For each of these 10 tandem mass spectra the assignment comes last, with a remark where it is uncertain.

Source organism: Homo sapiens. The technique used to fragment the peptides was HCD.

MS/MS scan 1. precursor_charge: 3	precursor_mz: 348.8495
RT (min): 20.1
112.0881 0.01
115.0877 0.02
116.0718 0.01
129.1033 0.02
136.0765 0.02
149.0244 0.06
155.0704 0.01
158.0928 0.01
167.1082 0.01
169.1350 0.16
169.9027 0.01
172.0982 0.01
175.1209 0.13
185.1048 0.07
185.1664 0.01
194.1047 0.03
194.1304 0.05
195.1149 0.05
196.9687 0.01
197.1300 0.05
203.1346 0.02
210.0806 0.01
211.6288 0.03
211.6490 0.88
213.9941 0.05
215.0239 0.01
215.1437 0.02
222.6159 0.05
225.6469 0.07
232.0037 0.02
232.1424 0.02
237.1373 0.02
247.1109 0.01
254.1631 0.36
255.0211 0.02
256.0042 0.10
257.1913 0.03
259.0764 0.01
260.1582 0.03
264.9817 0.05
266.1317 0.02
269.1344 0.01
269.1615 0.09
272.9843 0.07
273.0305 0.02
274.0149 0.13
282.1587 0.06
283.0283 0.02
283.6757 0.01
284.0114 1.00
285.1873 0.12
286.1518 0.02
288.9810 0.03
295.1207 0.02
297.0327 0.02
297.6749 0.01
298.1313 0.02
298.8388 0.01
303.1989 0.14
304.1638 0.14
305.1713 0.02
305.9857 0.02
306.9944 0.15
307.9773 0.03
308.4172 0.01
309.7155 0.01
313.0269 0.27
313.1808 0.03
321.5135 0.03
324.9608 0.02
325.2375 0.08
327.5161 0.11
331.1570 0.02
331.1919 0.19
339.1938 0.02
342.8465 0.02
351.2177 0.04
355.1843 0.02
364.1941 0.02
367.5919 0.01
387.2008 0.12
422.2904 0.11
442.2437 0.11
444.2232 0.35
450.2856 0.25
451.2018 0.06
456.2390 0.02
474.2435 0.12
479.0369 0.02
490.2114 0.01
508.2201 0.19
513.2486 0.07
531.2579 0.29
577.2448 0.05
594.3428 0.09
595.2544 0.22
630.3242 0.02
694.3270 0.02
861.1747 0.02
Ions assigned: 112.09 (immonium R-NH3), 158.09 (y1-NH3), 167.11 (b3-H2O++), 175.12 (y1), 225.65 (b4++), 237.14 (b2-NH3), 254.16 (b2), 260.16 (b5-H2O++), 266.13 (y5-CH4SO++), 269.16 (b5++), 286.15 (y2-H2O), 297.67 (b6++), 298.13 (y5++), 304.16 (y2), 327.52 (parent-CH4SO+++), 342.85 (parent-H2O+++), 351.22 (b3), 387.20 (y3-CH4SO), 422.29 (a4), 442.24 (y8-CH4SO++), 444.22 (y4-CH4SO), 450.29 (b4), 451.20 (y3), 474.24 (y8++), 490.21 (y4-H2O), 508.22 (y4), 531.26 (y5-CH4SO), 577.24 (y5-H2O), 594.34 (b6), 595.25 (y5), 630.32 (y6-CH4SO), 694.33 (y6)
Leading candidate: PRPVSGM[+15.9949]ER (prob. 99%)
Calculated monoisotopic mass: 1043.5182 Da
Order not fixed by the main ion series: none

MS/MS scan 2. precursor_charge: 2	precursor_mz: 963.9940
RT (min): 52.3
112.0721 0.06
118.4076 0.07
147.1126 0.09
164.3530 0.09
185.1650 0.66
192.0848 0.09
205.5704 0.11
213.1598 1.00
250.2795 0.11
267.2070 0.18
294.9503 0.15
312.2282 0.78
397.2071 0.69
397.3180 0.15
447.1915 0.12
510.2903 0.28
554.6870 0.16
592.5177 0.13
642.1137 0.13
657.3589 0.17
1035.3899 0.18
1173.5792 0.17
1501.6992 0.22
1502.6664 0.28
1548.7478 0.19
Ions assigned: 147.11 (y1), 185.17 (a2), 213.16 (b2), 312.23 (b3), 397.21 (y3), 510.29 (y4), 657.36 (y5), 1502.67 (y12)
Leading candidate: LVVIN[+0.9840]SQEEQEFLSYK (prob. 35%); alternatively LVVINSQEEQEFLSYK as its M+1 isotope (prob. 25%); alternatively LVVINSQ[+0.9840]EEQEFLSYK (prob. 15%); alternatively LVVINSQEEQ[+0.9840]EFLSYK (prob. 15%)

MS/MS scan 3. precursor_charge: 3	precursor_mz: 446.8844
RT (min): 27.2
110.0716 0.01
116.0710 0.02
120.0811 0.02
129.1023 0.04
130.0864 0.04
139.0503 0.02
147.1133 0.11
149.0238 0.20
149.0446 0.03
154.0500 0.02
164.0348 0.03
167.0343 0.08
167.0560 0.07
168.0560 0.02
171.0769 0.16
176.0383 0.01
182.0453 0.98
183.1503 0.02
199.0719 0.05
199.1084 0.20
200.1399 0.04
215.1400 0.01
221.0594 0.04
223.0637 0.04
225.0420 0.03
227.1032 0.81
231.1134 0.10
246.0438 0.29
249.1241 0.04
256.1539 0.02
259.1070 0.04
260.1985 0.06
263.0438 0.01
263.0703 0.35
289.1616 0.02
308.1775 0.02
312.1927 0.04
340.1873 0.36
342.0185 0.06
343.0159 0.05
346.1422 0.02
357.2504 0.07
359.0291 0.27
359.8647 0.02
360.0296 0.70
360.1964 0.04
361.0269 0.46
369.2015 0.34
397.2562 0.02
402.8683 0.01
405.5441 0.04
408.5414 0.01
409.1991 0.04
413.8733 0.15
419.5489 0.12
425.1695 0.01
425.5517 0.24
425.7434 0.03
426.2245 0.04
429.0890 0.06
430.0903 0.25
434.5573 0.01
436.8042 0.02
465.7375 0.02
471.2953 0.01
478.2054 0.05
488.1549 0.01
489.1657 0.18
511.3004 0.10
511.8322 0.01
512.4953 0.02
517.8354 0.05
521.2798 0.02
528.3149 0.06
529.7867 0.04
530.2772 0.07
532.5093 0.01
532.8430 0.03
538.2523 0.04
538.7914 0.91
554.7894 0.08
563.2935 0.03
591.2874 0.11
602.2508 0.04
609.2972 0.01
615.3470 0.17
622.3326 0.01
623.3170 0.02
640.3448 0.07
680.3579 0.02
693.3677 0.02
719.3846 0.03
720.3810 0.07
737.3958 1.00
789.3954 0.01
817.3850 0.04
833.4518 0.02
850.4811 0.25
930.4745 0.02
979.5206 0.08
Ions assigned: 110.07 (immonium H), 129.10 (y1-H2O), 130.09 (y1-NH3), 147.11 (y1), 199.07 (b2-CH4SO), 256.15 (y4++), 260.20 (y2), 263.07 (b2), 340.19 (int PEI), 360.20 (y6-H2O++), 369.20 (y6++), 397.26 (y3), 408.54 (y10+++), 425.17 (b4-CH4SO), 425.55 (parent-CH4SO+++), 425.74 (y7++), 478.21 (int PENH), 489.17 (b4), 511.30 (y4), 529.79 (y9-H2O++), 530.28 (y9-NH3++), 538.25 (b5-CH4SO), 538.79 (y9++), 591.29 (int PENHL), 602.25 (b5), 622.33 (y5-H2O), 623.32 (y5-NH3), 640.34 (y5), 719.38 (y6-H2O), 737.40 (y6), 833.45 (y7-NH3), 850.48 (y7), 979.52 (y8)
Leading candidate: DM[+15.9949]PEIPENHLK (prob. 99%)
Calculated monoisotopic mass: 1337.6286 Da
Order not fixed by the main ion series: none

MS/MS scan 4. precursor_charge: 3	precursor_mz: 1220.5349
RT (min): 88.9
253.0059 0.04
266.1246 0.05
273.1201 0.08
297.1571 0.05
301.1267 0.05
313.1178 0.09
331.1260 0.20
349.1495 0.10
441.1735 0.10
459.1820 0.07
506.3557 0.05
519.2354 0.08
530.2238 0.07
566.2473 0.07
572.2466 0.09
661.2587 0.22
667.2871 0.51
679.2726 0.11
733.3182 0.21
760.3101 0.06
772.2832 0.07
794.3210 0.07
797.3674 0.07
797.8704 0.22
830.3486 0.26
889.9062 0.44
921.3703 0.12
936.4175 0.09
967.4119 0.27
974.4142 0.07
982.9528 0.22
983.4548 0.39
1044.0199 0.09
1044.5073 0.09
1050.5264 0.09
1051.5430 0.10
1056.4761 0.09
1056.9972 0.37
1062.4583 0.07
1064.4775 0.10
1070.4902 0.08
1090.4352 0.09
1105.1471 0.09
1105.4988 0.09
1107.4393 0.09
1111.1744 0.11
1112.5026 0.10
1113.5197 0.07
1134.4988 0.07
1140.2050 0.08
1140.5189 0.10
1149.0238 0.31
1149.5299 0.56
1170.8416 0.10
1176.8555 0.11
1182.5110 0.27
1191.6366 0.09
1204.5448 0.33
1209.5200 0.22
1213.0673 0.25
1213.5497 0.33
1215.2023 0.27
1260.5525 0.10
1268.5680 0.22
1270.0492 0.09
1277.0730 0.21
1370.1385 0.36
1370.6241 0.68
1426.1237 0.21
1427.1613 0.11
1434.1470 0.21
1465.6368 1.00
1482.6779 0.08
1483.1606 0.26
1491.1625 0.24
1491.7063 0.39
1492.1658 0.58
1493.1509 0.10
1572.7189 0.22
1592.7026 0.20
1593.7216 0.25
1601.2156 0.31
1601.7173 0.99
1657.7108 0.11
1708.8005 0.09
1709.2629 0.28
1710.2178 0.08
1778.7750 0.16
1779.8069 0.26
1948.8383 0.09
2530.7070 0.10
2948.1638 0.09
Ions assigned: 266.12 (int QH), 273.12 (int SQG), 313.12 (b3-H2O), 331.13 (b3), 349.15 (int QGY), 441.17 (b4-H2O), 459.18 (b4), 519.24 (int GQFW), 530.22 (y4), 566.25 (int QHYH), 661.26 (b6-H2O), 667.29 (y5), 679.27 (b6), 733.32 (y11++), 797.37 (y12++), 830.35 (y6), 889.91 (y14++), 921.37 (b8), 967.41 (y7), 974.41 (y15-NH3++), 982.95 (y15++), 983.45 (y15++ iso1), 1056.48 (y16++), 1090.44 (b9-NH3), 1107.44 (b9), 1140.52 (y18-NH3++), 1149.02 (y18++), 1149.53 (y18++ iso1), 1182.51 (y9), 1204.54 (y19-NH3++), 1213.07 (y19++), 1268.57 (y20-NH3++), 1277.07 (y20++), 1370.14 (y21++), 1434.15 (y22++), 1465.64 (y11), 1482.68 (y23-NH3++), 1491.16 (y23++), 1572.72 (y24++), 1592.70 (y25-NH3++), 1593.72 (y12), 1601.22 (y25++), 1601.72 (y25++ iso1), 1778.78 (y14)
Leading candidate: N[+0.9840]QSQGYNQWQQGQFWGQKPWSQHYHQGYY (prob. 80%); alternatively NQ[+0.9840]SQGYNQWQQGQFWGQKPWSQHYHQGYY (prob. 15%)
These differ only in where the modification sits.

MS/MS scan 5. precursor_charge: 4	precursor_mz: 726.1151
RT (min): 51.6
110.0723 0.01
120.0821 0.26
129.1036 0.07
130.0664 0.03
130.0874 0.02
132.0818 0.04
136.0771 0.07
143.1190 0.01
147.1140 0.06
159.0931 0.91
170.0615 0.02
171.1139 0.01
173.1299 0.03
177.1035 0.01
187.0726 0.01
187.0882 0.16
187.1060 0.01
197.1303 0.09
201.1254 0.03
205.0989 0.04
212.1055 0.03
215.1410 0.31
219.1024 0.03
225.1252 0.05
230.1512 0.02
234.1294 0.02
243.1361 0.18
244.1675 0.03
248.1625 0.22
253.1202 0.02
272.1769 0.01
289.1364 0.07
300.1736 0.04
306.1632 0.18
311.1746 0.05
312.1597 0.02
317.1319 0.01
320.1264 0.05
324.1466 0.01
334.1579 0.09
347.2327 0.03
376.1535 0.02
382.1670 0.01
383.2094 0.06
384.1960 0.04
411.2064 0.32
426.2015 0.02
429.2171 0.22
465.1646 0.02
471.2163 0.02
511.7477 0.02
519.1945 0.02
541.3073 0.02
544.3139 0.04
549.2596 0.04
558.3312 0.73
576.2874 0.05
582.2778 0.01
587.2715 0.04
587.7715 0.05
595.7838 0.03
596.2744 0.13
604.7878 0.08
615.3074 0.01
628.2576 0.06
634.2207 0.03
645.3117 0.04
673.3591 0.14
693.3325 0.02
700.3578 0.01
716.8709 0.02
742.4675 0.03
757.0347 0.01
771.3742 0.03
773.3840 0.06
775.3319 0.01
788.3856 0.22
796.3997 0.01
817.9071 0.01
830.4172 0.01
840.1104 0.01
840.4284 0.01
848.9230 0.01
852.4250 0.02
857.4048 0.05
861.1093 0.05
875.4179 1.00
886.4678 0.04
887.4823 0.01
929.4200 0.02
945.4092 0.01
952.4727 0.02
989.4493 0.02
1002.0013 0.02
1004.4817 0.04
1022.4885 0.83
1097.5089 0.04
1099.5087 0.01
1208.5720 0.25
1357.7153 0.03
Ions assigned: 120.08 (immonium F), 129.10 (y1-H2O), 130.09 (y1-NH3), 136.08 (immonium Y), 147.11 (y1), 159.09 (immonium W), 173.13 (int LS-CO), 201.13 (int LS), 212.11 (int PN), 215.14 (int EL-CO), 225.13 (int EL-H2O), 230.15 (y2-H2O), 243.14 (int EL), 248.16 (y2), 272.18 (int LW-CO), 300.17 (int LW), 306.16 (int WF-CO), 311.17 (int PNV), 334.16 (int WF), 347.23 (y3), 411.21 (int ELW-H2O), 426.20 (int DPNV), 429.22 (int ELW), 465.16 (int FSDD), 511.75 (y9++), 541.31 (y5-NH3), 558.33 (y5), 576.29 (int ELWF), 595.78 (y10-H2O++), 596.27 (y10-NH3++), 604.79 (y10++), 673.36 (y6), 788.39 (y7), 852.43 (b21+++), 857.40 (y8-H2O), 875.42 (y8), 1004.48 (y9-H2O), 1022.49 (y9), 1208.57 (y10)
Leading candidate: [+42.0106]-PELPYMRPPLSKELWFSDDPNVTK (prob. 90%)
Calculated monoisotopic mass: 2900.4419 Da
Order not fixed by the main ion series: P1-L14, P20-N21

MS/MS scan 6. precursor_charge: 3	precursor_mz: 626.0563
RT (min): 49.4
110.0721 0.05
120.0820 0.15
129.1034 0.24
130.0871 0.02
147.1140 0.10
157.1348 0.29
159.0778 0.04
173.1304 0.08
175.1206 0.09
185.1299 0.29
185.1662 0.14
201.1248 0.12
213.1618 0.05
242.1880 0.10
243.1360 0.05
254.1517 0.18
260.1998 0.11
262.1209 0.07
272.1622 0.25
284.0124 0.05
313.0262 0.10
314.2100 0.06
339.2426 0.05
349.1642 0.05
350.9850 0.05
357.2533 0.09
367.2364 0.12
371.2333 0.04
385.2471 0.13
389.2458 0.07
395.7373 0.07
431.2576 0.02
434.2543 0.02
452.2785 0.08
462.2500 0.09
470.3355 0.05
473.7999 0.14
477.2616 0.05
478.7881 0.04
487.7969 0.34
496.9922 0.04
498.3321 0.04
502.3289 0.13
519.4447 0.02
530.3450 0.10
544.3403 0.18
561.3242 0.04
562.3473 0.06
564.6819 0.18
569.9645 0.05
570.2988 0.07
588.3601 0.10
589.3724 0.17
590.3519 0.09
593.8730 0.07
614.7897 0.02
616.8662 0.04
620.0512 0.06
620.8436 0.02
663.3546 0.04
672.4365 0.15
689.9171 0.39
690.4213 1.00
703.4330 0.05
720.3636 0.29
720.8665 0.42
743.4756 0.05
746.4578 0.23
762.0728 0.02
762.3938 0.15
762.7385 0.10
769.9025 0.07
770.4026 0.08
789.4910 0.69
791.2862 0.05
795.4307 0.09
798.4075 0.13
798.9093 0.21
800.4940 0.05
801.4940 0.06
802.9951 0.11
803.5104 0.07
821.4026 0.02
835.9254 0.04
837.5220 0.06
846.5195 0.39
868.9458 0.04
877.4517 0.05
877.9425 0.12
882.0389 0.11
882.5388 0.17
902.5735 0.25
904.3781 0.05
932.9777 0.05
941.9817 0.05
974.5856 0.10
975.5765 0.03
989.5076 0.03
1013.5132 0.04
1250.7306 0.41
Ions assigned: 110.07 (immonium H), 157.13 (a2), 159.08 (int AS), 173.13 (int SL-CO), 175.12 (y1), 185.13 (b2), 185.17 (int LV-CO), 201.12 (int SL), 213.16 (int LV), 242.19 (int LK), 254.15 (b3-H2O), 272.16 (b3), 314.21 (int SLL), 339.24 (int LKP), 349.16 (int PGGH), 357.25 (a4), 367.24 (b4-H2O), 385.25 (b4), 462.25 (int PGGHL), 470.34 (a5), 478.79 (b10-H2O++), 487.80 (b10++), 498.33 (b5), 544.34 (b11++), 564.68 (y16+++), 588.36 (y17+++), 589.37 (y5), 593.87 (b12++), 616.87 (y12-H2O++), 620.05 (parent-H2O+++), 689.92 (y13++), 690.42 (y6), 746.46 (y14++), 789.49 (y7), 803.00 (y15++), 837.52 (b9), 846.52 (y16++), 882.04 (y17++), 882.54 (y17++ iso1), 902.57 (y8), 974.59 (b10), 1250.73 (y12)
Leading candidate: LASLLKPGGHLVTTVTLR (prob. 99%)
Calculated monoisotopic mass: 1875.1306 Da
Order not fixed by the main ion series: P7-G9, T14-L17

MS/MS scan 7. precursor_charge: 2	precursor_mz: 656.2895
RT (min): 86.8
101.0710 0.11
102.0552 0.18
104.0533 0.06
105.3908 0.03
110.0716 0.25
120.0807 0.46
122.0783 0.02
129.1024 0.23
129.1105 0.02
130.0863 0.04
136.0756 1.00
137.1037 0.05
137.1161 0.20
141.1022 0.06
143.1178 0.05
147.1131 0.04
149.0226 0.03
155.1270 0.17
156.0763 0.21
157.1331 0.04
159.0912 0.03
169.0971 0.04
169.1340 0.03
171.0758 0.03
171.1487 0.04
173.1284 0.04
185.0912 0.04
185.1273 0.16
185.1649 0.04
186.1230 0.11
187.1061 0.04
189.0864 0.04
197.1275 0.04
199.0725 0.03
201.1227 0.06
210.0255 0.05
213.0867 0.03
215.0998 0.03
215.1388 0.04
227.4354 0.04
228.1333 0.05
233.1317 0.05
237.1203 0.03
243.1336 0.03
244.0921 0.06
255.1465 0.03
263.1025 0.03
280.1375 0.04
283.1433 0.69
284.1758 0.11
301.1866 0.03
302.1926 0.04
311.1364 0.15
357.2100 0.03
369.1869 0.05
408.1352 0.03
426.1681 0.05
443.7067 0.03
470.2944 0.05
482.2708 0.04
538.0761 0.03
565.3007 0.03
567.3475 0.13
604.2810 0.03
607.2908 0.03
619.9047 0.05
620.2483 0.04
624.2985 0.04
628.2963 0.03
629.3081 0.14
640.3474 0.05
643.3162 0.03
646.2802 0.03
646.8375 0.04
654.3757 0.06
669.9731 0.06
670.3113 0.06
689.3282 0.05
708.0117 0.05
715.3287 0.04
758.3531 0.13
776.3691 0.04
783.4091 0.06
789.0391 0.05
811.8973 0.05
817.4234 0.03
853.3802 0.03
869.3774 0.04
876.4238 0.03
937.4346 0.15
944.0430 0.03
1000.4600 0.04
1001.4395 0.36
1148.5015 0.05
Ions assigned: 101.07 (immonium Q), 102.06 (immonium E), 104.05 (immonium M), 110.07 (immonium H), 120.08 (immonium F), 136.08 (immonium Y), 156.08 (y1), 228.13 (int LN), 244.09 (int DQ), 255.15 (y2), 263.10 (int FD), 283.14 (a2), 311.14 (b2), 369.19 (y3), 426.17 (b3), 443.71 (y7++), 482.27 (y4), 629.31 (y5), 758.35 (y6), 869.38 (y7-NH3), 937.43 (y8-CH4SO), 1001.44 (y8), 1148.50 (y9)
Leading candidate: YFDQEM[+15.9949]LNVH (prob. 99%)
Calculated monoisotopic mass: 1310.5601 Da
Order not fixed by the main ion series: none

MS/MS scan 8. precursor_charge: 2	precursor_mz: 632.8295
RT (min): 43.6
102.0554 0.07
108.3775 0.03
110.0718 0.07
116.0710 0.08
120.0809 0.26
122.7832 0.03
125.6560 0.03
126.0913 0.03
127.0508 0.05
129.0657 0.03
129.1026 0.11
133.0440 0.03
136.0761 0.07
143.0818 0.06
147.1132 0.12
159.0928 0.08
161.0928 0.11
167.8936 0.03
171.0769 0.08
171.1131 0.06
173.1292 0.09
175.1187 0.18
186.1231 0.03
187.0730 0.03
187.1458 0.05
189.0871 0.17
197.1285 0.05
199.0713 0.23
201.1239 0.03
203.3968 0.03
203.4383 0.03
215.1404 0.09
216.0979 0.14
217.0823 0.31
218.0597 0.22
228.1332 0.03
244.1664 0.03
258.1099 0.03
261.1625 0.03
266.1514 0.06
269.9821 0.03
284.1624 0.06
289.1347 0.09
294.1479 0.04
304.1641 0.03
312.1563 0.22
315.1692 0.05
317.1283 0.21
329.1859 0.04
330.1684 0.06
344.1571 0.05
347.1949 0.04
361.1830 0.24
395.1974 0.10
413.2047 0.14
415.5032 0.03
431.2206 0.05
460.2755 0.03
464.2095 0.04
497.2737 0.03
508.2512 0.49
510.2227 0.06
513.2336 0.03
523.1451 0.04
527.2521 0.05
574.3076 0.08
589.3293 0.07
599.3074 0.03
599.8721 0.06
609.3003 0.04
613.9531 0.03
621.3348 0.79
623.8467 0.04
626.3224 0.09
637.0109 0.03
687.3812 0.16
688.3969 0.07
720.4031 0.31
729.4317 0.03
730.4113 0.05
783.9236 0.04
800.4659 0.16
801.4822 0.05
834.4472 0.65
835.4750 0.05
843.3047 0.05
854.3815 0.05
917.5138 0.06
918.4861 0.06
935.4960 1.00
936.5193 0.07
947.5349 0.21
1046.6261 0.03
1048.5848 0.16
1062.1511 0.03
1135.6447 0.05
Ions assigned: 102.06 (a1), 120.08 (immonium F), 173.13 (int SI-CO), 175.12 (y1), 187.07 (int GE), 187.15 (int IT-CO), 189.09 (a2), 197.13 (int IT-H2O), 199.07 (b2-H2O), 201.12 (int SI), 215.14 (int IT), 216.10 (int TN), 217.08 (b2), 261.16 (int IF), 304.16 (y2), 312.16 (b3-H2O), 315.17 (int TNV), 330.17 (b3), 344.16 (y3-NH3), 361.18 (y3), 413.20 (b4-H2O), 431.22 (b4), 508.25 (y4), 527.25 (b5-H2O), 621.33 (y5), 626.32 (b6-H2O), 720.40 (y6), 834.45 (y7), 935.50 (y8), 1048.58 (y9)
Leading candidate: ESITNVIFGER (prob. 99%)
Calculated monoisotopic mass: 1263.6459 Da
Order not fixed by the main ion series: E1-S2

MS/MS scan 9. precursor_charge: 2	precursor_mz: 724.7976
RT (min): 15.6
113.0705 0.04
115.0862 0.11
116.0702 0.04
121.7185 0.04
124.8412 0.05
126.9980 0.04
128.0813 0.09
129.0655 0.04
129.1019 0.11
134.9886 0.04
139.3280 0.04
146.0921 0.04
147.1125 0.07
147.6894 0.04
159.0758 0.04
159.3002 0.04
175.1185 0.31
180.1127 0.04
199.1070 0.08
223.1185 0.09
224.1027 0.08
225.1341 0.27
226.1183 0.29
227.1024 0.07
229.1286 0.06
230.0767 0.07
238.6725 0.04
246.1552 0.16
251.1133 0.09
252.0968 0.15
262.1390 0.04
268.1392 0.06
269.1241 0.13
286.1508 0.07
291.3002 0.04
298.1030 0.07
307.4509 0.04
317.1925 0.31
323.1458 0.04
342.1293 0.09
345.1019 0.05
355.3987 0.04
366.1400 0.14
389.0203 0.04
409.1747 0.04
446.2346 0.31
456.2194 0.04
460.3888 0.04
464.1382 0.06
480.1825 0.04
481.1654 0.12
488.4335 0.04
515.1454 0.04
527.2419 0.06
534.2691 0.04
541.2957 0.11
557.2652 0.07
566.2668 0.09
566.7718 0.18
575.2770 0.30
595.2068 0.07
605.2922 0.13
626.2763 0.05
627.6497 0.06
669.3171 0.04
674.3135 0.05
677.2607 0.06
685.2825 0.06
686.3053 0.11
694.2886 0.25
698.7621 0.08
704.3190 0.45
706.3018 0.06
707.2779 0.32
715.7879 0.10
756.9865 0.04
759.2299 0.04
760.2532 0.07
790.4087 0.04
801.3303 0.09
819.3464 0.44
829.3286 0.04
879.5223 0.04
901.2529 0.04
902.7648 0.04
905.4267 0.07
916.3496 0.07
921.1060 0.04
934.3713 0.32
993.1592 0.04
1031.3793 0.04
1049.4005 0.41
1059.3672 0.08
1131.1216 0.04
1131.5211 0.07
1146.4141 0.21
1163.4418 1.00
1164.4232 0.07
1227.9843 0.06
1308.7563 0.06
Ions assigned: 175.12 (y1), 229.13 (y2-NH3), 230.08 (int ND), 246.16 (y2), 268.14 (b2-H2O), 269.12 (b2-NH3), 286.15 (b2), 317.19 (y3), 345.10 (int NDD), 446.23 (y4), 557.27 (y5-H2O), 575.28 (y5), 686.31 (y6-H2O), 704.32 (y6), 715.79 (parent-H2O++), 801.33 (y7-H2O), 819.35 (y7), 934.37 (y8), 1031.38 (y9-H2O), 1049.40 (y9), 1146.41 (y10-NH3), 1163.44 (y10)
Leading candidate: QR[+0.9840]NDDDEEEAAR (prob. 65%); alternatively Q[+0.9840]RNDDDEEEAAR (prob. 30%)
These differ only in where the modification sits.

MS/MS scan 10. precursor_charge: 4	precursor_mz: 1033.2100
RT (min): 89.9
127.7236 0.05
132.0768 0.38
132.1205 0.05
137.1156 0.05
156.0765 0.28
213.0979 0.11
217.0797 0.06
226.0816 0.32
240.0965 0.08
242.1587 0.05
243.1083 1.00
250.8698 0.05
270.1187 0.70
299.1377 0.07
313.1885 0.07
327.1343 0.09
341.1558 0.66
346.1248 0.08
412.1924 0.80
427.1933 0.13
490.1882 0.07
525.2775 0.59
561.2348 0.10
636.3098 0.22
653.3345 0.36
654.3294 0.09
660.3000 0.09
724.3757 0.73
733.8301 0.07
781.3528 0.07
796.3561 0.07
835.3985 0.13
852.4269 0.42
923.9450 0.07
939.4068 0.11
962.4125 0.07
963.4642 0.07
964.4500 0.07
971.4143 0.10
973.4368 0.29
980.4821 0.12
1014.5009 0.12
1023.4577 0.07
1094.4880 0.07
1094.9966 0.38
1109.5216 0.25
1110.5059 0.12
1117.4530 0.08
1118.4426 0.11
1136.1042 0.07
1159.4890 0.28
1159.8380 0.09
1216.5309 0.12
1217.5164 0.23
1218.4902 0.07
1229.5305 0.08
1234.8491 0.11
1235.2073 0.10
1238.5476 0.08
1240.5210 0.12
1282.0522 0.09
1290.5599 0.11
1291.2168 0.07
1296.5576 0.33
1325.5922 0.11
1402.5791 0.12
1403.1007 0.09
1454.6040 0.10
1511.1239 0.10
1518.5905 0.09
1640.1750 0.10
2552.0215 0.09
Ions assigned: 156.08 (y1), 213.10 (y2), 217.08 (int ES), 226.08 (b2-NH3), 243.11 (b2), 270.12 (y3), 313.19 (int AQL), 341.16 (y4), 346.12 (int EES), 412.19 (y5), 427.19 (b4), 525.28 (y6), 636.31 (y7-NH3), 653.33 (y7), 724.38 (y8), 781.35 (b8), 835.40 (y9-NH3), 852.43 (y9), 939.41 (b10), 962.41 (y18-H2O++), 963.46 (y10-NH3), 971.41 (y18++), 980.48 (y10), 1094.49 (b22++), 1095.00 (b22++ iso1), 1109.52 (y11), 1296.56 (b13), 1325.59 (y13), 1402.58 (b27++)
Leading candidate: NQPSPDAAASQTQTSPAHPSVDPC[+57.0215]TEESEEQQAQLAAGGH as its M+1 isotope (prob. 85%)
Calculated monoisotopic mass: 4127.7999 Da
Order not fixed by the main ion series: N1-Q2, P3-S4, P5-A8, A9-S10, Q11-Q13, T14-D22, P23-E27, S28-E29